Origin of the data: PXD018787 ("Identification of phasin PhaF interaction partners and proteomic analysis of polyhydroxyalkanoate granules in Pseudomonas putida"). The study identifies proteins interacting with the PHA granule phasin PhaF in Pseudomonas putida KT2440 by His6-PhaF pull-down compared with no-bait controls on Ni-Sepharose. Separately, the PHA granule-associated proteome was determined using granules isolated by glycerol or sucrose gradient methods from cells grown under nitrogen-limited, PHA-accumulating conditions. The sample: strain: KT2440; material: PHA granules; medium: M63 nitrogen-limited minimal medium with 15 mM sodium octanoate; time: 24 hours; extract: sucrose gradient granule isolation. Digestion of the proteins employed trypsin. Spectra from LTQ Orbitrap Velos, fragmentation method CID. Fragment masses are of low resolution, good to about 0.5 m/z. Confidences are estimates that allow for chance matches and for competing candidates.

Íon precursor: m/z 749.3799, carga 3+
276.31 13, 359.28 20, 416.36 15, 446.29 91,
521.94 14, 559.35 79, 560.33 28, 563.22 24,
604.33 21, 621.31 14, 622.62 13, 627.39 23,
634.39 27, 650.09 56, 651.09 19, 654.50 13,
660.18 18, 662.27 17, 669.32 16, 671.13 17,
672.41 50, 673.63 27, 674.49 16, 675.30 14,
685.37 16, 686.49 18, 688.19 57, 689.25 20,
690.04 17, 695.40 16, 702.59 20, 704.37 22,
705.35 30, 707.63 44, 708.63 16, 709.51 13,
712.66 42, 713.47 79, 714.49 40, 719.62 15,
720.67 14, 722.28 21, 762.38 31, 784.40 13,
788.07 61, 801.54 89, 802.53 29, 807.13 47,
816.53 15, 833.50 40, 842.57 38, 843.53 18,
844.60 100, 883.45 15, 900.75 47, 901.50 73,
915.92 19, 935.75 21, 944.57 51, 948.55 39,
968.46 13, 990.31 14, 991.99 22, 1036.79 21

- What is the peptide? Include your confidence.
  TDQAFAQADPDWVELISLAR (0.90)

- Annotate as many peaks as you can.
  359.28 y3
416.36 b4
446.29 y4
559.35 y5
560.33 y5+i
563.22 b5
634.39 b6
650.09 y11(2+)
654.50 y6-H2O
672.41 y6
707.63 y12(2+)
762.38 b7
788.07 b14(2+)
801.54 y7
802.53 y7+i
807.13 y14(2+)
833.50 b8
842.57 y15(2+)
844.60 b15(2+)
900.75 y8
915.92 y16(2+)
944.57 b17(2+)
948.55 b9
1036.79 b19(2+)

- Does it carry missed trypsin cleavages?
  Zero missed sites.

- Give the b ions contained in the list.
  b4, b5, b6, b7, b8, b9, b14, b15, b17 and b19.

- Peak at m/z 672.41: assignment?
  m/z 672.41 represents y6, namely the last 6 residues (LISLAR), charge 1+.

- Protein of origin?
  Methyltransferase type 11 domain-containing protein (PP_4143, Q88FF4), residues 11 to 30.